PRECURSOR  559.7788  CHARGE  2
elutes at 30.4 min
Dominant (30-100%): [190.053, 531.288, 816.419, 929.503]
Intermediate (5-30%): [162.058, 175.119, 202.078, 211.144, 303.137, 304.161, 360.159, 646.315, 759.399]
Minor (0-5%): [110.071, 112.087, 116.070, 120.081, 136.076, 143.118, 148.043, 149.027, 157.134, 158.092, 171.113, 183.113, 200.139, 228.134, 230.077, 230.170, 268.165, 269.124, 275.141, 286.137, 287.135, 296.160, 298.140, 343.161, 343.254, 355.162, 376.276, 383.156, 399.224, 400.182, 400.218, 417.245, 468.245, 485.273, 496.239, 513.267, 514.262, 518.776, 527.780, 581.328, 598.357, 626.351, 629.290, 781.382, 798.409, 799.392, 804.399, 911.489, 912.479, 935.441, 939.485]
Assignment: [+42.0106]-M[+15.9949]LGLDNIER
Reliability: 99%
Monoisotopic mass: 1117.5438 Da | Share of listed intensity explained: 84% | Bond coverage: 8 of 8 | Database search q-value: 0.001 | Order not shown by the fragments: none
Peak labels: b1 = 190.05 | y7 = 816.42 | y8 = 929.50 | y4 = 531.29 | y5 = 646.32 | y1 = 175.12 | y6 = 759.40 | a1 = 162.06 | b2 = 303.14 | b3 = 360.16 | y2 = 304.16 | int LG = 171.11 | y4-NH3 = 514.26 | int LG-CO = 143.12 | int DN = 230.08 | y2-NH3 = 287.14 | precursor-CH4SO++ = 527.78 | int LDN = 343.16 | y3 = 417.25 | y7-NH3 = 799.39 | int GLDN = 400.18 | y8-NH3 = 912.48 | b3-CH4SO = 296.16 | y1-NH3 = 158.09 | y5-NH3 = 629.29 | int LGLD = 399.22 | int NI-CO = 200.14 | int NI = 228.13 | y8-H2O = 911.49 | int GLD = 286.14 | imm. R-NH3 = 112.09 | y7-H2O = 798.41 | a2 = 275.14 | y3-NH3 = 400.22

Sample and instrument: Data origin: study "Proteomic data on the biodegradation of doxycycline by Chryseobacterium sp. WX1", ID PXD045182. Organism of origin: Chryseobacterium sp. P567. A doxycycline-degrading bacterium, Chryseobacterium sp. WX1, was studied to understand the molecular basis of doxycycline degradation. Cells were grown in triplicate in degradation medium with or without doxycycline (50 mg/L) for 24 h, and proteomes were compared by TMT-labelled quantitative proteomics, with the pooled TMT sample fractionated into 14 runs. Experimental condition: strain: WX1; material: cells; time: 24 h; medium: doxycycline degradation medium. The digestion used trypsin. Fragment spectra were generated by HCD and measured on Orbitrap Exploris 480.